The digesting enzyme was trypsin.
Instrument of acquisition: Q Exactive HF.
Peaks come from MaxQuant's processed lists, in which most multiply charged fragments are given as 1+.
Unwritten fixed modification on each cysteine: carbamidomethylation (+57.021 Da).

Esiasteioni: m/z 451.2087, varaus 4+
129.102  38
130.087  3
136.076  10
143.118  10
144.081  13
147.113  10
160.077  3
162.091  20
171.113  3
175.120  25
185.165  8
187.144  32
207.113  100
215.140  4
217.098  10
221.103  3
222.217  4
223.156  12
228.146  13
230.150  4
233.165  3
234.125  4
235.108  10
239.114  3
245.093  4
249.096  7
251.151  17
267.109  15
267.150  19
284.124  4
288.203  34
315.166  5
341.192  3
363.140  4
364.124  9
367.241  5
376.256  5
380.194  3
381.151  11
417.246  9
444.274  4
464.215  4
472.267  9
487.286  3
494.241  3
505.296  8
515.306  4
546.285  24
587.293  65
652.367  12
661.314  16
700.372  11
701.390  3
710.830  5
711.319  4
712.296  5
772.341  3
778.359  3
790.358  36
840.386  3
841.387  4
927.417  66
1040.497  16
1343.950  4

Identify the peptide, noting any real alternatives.
SFFNEHLHEDEEIR, secure

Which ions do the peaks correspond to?
175.120 [y1], 207.113 [a2], 217.098 [b2-H2O], 223.156 [int(HL-CO)], 235.108 [b2], 239.114 [int(EH-CO)], 251.151 [int(HL)], 267.109 [int(EH)], 288.203 [y2], 363.140 [int(NEH-H2O)], 380.194 [int(EHL)], 381.151 [int(NEH)], 417.246 [y3], 464.215 [y7 2+], 546.285 [y4], 661.314 [y5], 710.830 [y11 2+], 772.341 [y6-H2O], 790.358 [y6], 927.417 [y7], 1040.497 [y8]

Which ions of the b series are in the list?
b2.

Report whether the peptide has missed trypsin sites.
Count: 0.